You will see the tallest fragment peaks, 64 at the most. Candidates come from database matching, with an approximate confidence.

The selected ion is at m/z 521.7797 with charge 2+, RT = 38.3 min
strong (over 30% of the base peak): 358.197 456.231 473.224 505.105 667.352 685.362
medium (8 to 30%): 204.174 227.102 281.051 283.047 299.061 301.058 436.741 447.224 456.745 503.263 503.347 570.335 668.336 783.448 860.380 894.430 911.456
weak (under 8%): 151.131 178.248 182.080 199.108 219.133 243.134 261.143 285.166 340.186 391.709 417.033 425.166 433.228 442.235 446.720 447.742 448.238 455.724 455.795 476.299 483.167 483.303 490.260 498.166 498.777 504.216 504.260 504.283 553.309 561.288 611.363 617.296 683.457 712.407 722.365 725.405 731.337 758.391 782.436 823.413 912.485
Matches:
1. QRATIDPEL [99%]
Formula: C44H75N13O16
Mass error: -0.6 ppm
Explained intensity: 53%
Taxon: Homo sapiens
Order not fixed by the main ion series: Q1-R2, A3-I5
Marked peaks: 199.108 -> int PE-CO, 227.102 -> int PE, 243.134 -> y2-H2O, 261.143 -> y2, 285.166 -> b2, 340.186 -> y3-H2O, 358.197 -> y3, 391.709 -> b7++, 447.224 -> b8-H2O++, 456.231 -> b8++, 473.224 -> y4, 553.309 -> b5-NH3, 570.335 -> b5, 667.352 -> b6-H2O, 668.336 -> b6-NH3, 685.362 -> b6, 758.391 -> y7, 894.430 -> b8-NH3, 911.456 -> b8

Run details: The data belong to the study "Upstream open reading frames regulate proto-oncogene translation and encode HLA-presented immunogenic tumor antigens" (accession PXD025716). Source organism: Homo sapiens. Recorded for this sample: material: CD34-enriched hematopoietic progenitor cells from mobilized blood; clinical group: benign (no hematological malignancy); extract: HLA class I peptides (W6/32 immunoaffinity); method: nano-LC-MS/MS, Orbitrap Fusion Lumos, CID, positive. Take into account that no protease digestion was applied to these peptides. Fragmentation used: CID.